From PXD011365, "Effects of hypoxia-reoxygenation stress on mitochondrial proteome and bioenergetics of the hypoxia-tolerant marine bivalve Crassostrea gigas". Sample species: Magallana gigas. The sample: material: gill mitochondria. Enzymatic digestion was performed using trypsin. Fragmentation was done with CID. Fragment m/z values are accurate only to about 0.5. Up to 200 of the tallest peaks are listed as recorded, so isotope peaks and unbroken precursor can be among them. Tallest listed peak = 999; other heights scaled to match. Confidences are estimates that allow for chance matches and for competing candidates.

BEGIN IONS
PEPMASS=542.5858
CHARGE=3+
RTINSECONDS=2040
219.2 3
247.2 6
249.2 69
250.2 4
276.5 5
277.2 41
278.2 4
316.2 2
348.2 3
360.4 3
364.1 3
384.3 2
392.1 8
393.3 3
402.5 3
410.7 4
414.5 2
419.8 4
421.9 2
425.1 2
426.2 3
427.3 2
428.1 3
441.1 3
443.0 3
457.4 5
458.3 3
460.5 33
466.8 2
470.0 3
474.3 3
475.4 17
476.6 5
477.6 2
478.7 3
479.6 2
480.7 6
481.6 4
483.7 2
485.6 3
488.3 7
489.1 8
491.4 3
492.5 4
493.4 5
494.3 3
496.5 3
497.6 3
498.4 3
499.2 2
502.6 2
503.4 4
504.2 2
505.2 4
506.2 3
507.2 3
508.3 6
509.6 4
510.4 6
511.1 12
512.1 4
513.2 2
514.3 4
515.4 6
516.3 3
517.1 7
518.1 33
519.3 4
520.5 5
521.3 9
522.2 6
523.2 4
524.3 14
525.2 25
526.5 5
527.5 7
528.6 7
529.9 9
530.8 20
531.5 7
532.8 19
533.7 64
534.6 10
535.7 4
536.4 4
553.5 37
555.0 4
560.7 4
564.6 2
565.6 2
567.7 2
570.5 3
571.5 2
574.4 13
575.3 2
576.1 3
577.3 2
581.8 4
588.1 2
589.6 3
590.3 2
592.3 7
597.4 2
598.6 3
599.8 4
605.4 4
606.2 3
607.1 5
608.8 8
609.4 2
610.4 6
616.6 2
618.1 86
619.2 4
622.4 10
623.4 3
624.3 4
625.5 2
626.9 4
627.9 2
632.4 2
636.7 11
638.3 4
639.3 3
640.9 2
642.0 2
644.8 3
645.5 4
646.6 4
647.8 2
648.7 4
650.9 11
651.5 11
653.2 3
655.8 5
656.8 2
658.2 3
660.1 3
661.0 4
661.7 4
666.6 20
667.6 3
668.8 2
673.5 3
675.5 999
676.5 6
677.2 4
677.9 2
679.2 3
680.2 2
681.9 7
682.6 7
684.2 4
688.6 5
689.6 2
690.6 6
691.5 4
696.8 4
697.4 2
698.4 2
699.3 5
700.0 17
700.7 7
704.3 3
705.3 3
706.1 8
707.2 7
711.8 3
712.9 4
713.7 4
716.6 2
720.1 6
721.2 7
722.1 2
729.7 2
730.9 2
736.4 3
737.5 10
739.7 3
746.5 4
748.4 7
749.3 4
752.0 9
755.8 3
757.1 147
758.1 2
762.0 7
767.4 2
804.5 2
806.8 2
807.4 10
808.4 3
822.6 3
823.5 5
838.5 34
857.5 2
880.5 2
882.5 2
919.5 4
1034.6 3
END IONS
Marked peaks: a(2) (249.2), b(2) (277.2), y(7)++ (460.5), y(8)++ (518.1), y(9)++ (553.5), y(10)++ (618.1), y(11)++ (675.5), y(12)++ (757.1), b(7) (838.5)
Proposed peptide: LYDEADMQEEKVR
Confidence: 99%
Modifications: none; Formula: C68H108N18O26S; Calculated monoisotopic mass: 1624.7403 Da; Error: -2.9 ppm; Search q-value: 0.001; Observed mass: 1624.736 Da